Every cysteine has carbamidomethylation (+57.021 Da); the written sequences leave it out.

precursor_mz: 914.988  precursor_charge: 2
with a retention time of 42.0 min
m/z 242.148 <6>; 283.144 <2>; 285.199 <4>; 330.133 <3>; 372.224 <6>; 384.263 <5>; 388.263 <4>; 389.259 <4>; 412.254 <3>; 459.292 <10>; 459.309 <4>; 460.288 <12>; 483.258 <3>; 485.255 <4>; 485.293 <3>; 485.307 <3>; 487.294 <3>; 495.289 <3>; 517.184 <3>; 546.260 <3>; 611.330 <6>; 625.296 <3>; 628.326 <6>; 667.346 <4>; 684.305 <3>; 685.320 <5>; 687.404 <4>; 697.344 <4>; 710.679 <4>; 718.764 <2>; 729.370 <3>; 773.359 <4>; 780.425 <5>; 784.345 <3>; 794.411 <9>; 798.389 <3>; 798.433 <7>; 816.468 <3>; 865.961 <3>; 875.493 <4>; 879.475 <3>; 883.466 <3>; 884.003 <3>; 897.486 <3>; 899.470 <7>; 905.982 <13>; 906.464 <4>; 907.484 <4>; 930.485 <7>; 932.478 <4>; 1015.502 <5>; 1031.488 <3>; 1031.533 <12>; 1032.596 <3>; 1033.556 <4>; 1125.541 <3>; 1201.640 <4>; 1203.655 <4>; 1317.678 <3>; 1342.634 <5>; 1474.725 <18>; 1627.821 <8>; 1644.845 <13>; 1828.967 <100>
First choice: ALGLGTDGLTDQDIAQIK
Probability correct: 99%
Chemical formula: C78H133N21O29; Explained intensity: 61%; Cleavages seen: 10 of 17; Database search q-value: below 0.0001; From protein: Ribonuclease R (rnr, A0A0H3CAS2); Location: 589-606; Species: Caulobacter vibrioides
Ion assignments: b3 242.148 | b5 412.254 | y4 459.292 | b6-H2O 495.289 | b7 628.326 | b8-H2O 667.346 | y6 687.404 | b9-H2O 780.425 | y15^2 794.411 | b9 798.433 | y17^2 879.475 | b10 899.470 | p-H2O^2 905.982 | p-NH3^2 906.464 | y8 930.485 | y9 1031.533 | b12-NH3 1125.541 | y11 1201.640 | y14 1474.725 | y16-NH3 1627.821 | y16 1644.845 | p 1828.967

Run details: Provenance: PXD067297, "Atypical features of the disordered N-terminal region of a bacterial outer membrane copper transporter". Origin (species): Caulobacter vibrioides NA1000. Enzymatic digestion was performed using trypsin. Mass spectrometer used: timsTOF Pro.